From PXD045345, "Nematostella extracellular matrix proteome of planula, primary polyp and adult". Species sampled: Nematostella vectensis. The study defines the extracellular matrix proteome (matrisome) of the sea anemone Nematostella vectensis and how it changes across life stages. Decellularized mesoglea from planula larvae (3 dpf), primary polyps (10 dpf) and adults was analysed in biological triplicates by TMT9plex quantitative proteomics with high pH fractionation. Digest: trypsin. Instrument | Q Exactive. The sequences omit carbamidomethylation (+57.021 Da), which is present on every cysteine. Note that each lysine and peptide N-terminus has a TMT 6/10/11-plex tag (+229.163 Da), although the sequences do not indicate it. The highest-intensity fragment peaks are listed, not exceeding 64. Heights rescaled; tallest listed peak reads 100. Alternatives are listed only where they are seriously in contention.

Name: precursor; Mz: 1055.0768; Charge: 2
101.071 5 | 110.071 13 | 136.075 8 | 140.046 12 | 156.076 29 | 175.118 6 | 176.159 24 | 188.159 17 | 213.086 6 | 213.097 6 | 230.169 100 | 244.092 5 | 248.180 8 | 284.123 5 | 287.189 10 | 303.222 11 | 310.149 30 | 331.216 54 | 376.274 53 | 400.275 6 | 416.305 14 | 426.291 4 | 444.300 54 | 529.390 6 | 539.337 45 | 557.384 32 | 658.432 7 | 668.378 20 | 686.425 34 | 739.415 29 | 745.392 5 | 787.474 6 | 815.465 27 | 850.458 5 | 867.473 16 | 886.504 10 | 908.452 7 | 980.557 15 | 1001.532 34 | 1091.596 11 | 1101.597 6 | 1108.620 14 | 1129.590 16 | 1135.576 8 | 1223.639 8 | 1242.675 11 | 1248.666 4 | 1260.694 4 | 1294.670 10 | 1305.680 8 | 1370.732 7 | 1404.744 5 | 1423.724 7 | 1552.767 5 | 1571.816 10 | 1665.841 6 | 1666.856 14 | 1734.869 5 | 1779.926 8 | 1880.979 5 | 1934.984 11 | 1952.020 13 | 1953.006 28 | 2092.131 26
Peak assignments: 101.071 imm(Q) | 136.075 imm(Y) | 230.169 intact tag | 244.092 int DQ | 303.222 a1+ | 331.216 b1+ | 376.274 y1+ | 416.305 a2+ | 426.291 b2-H2O+ | 444.300 b2+ | 529.390 a3+ | 539.337 y2+ | 557.384 b3+ | 658.432 a4+ | 668.378 y3+ | 686.425 b4+ | 739.415 y4+ | 787.474 a5+ | 815.465 b5+ | 867.473 y5+ | 886.504 b6+ | 980.557 y6+ | 1001.532 b7+ | 1091.596 y7-NH3+ | 1101.597 a8+ | 1108.620 y7+ | 1129.590 b8+ | 1223.639 y8+ | 1242.675 b9+ | 1294.670 y9+ | 1370.732 b10+ | 1423.724 y10+ | 1552.767 y11+ | 1665.841 y12+
Sequences that fit:
1) TILEEADQLQAEYK (0.99)
Modified residues: only the fixed ones; Formula: C88[13C]8H155N19[15N]2O31; Precursor error: -0.8 ppm; Explained intensity: 67%; Species: Nematostella vectensis